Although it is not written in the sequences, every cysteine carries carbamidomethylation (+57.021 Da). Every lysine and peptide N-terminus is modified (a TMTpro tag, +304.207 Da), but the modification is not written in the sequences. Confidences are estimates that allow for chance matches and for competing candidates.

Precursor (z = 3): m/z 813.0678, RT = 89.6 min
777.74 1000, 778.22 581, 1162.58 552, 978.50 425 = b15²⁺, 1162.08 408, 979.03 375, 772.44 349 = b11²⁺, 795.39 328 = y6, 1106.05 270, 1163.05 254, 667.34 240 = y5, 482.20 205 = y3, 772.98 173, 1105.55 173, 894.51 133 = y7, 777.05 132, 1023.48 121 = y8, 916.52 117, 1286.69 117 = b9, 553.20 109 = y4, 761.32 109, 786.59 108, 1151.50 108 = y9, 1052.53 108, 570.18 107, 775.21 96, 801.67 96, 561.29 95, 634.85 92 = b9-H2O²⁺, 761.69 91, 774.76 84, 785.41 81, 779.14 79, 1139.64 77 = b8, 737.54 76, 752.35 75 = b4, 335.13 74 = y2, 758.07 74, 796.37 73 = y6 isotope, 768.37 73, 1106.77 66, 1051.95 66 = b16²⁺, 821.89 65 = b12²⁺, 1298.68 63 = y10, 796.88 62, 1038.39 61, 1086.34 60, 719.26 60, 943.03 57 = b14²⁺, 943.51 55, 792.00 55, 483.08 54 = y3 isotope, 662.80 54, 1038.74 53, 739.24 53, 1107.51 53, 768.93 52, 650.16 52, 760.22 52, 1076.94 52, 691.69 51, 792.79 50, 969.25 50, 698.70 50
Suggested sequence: VNSFTGQTFQEVQNAFCR
How sure: very high, 99%
Competing matches: n/a
Modified residues: only the fixed ones
Calculated monoisotopic mass: 2436.1817 Da
Precursor mass error: -0.0 ppm
Share of listed intensity explained: 31%
Neutral mass: 2436.182 Da
Termini: one end was not made by the enzyme
Order not shown by the fragments: V1-F4, T5-T8, C17-R18

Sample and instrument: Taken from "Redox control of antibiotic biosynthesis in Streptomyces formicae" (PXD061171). Taxonomy: Streptomyces formicae. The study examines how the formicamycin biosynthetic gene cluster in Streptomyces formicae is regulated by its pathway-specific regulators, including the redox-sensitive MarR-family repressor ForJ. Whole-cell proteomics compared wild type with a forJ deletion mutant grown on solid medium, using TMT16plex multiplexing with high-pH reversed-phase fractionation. Digestion protease: trypsin. For these measurements the instrument was Orbitrap Eclipse and fragmentation was done by CID. Fragments were measured at unit resolution, so match them within 0.5 m/z.